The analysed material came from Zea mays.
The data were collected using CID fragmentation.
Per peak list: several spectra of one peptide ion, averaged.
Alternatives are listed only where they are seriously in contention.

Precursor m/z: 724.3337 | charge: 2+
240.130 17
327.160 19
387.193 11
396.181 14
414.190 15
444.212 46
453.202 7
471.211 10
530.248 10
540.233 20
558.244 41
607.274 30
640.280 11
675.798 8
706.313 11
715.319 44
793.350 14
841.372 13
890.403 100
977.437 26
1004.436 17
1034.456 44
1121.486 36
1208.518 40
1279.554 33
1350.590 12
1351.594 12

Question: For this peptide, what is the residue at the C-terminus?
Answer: Arginine, symbol R.

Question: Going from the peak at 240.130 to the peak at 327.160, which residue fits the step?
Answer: The gap equals 87.030 and corresponds to serine (S), which has a residue mass of 87.032.

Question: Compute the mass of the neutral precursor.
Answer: The expression (m/z − 1.00728) × 2 evaluates to 1446.653 Da.

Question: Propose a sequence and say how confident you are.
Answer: {"PAASSGSPWYGPDR": "very strong"}

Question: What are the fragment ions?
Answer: b(3)+ 240.13, b(4)+ 327.16, y(3)+ 387.19, b(5)-H2O+ 396.18, b(5)+ 414.19, y(4)+ 444.21, b(6)-H2O+ 453.20, b(6)+ 471.21, a(7)+ 530.25, b(7)-H2O+ 540.23, b(7)+ 558.24, y(5)+ 607.27, y(12)++ 640.28, y(13)++ 675.80, prec-H2O++ 715.32, y(6)+ 793.35, b(9)+ 841.37, y(7)+ 890.40, y(8)+ 977.44, b(10)+ 1004.44, y(9)+ 1034.46, y(10)+ 1121.49, y(11)+ 1208.52, y(12)+ 1279.55, y(13)+ 1350.59, y(13)+ isotope 1351.59

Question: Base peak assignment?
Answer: That peak, m/z 890.403, is y(7)+: the last 7 residues (PWYGPDR), charge 1+.

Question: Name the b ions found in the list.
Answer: b3, b4, b5, b6, b7, b9 and b10.